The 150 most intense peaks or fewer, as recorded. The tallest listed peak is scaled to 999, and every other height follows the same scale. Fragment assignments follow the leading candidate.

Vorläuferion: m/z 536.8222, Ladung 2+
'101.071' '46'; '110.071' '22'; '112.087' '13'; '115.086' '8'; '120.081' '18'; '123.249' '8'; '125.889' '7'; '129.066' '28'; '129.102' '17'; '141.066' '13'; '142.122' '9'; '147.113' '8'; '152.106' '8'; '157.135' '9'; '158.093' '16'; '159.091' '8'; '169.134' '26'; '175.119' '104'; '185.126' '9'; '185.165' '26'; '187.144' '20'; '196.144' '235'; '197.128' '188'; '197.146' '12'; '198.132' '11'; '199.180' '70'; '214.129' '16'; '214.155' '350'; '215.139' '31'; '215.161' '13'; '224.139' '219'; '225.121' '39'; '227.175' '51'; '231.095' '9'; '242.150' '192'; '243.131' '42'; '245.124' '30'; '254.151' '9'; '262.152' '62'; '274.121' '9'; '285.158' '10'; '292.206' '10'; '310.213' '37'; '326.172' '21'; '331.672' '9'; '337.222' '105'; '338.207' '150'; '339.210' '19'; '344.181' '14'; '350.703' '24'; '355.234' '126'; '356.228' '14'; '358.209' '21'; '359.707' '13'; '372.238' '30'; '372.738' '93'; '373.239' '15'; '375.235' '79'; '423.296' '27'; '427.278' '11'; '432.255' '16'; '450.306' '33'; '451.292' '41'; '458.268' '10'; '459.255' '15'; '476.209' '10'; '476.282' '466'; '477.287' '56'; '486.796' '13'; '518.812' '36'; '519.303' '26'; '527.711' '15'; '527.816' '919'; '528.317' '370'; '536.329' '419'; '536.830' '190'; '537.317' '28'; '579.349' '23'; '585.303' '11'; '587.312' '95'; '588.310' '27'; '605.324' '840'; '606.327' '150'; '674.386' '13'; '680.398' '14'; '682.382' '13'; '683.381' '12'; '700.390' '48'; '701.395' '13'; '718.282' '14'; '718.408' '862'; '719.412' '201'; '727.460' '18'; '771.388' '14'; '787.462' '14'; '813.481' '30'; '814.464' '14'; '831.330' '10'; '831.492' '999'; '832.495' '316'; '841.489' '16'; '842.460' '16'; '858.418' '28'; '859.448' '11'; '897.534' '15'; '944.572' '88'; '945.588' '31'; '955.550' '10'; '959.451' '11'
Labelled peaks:
y1	175.119
y2	262.152
y3	375.235
y4	476.282
y5	605.324
y6	718.408
y6++	359.707
y7	831.492
y8	944.572
b2	242.150
b3	355.234
y1-NH3	158.093
y2-NH3	245.124
y3-NH3	358.209
y4-H2O	458.268
y4-NH3	459.255
y5-H2O	587.312
y6-H2O++	350.703
y7-H2O	813.481
y7-NH3	814.464
b2-H2O	224.139
b2-NH3	225.121
b3-H2O	337.222
b3-NH3	338.207
b4-H2O	450.306
b4-NH3	451.292
b5-H2O	579.349
b6-H2O	680.398
a1	101.071
a2	214.155
precursor-H2O++	527.816
internal-TL-CO	187.144
internal-TL-H2O	197.128
internal-LL-CO	199.180
internal-TL	215.139
internal-LL	227.175
internal-ET	231.095
internal-LET-H2O	326.172
internal-LET	344.181
R-NH3 immonium	112.087
internal-TL-H2O M+1	198.132
b3-NH3 M+1	339.210
y4 M+1	477.287
precursor-H2O++ M+1	528.317
y5-H2O M+1	588.310
y5 M+1	606.327
y6 M+1	719.412
y7 M+1	832.495
Possible peptides:
1) QLLLETLSR | 99%
Formula: C47H85N13O15; Monoisotopic mass: 1071.6288 Da; Matched intensity: 80%; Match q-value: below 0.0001; Measured neutral mass: 1071.630 Da; Residues the ladder does not order: none

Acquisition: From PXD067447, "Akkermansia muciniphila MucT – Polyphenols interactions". Organism(s): Akkermansia muciniphila ATCC BAA-835. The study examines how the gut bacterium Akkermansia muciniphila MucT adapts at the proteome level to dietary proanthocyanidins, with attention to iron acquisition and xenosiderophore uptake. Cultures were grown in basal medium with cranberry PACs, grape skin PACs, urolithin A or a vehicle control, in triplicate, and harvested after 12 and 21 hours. The sample: strain: MucT (ATCC BAA-835); material: cells; medium: basal medium; treatment: vehicle control; time: 21 h. Enzyme used for proteolysis: trypsin. Which instrument and fragmentation? Orbitrap Exploris 480 and HCD.